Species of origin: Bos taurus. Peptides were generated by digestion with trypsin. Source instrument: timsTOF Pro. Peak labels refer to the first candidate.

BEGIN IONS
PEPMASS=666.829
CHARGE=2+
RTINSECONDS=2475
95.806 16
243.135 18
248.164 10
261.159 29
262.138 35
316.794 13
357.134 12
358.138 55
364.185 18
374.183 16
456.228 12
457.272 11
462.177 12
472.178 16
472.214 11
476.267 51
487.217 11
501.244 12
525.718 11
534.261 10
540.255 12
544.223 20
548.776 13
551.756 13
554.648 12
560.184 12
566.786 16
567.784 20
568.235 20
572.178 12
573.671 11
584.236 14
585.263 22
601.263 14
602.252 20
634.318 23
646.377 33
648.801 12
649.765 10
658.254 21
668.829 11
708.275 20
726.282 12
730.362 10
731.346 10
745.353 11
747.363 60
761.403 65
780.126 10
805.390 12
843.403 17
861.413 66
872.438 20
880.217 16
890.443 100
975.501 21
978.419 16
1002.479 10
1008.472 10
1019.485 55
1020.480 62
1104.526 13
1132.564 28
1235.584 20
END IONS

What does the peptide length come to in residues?
12 amino acid residues.

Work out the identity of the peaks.
262.138 is y2 +DK, 476.267 is y4 +IT, 646.377 is y6 +GI, 761.403 is y7 +D, 890.443 is y8 +E, 1019.485 is y9 +E, 1132.564 is y10 +L, 566.786 is y10^2+, 872.438 is y8-H2O, 1002.479 is y9-NH3, 501.244 is y9-H2O^2+, 726.282 is b7-H2O, 1020.480 is y9 isotope

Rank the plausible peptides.
EALEEDGIITDK
Certainty: 0.99
Lower-ranked matches: none

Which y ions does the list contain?
y2, y4, y6, y7, y8, y9 and y10.

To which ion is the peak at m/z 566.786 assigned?
Ion: y10^2+. m/z: 566.786. Corresponds to the last 10 residues (LEEDGIITDK), charge 2+.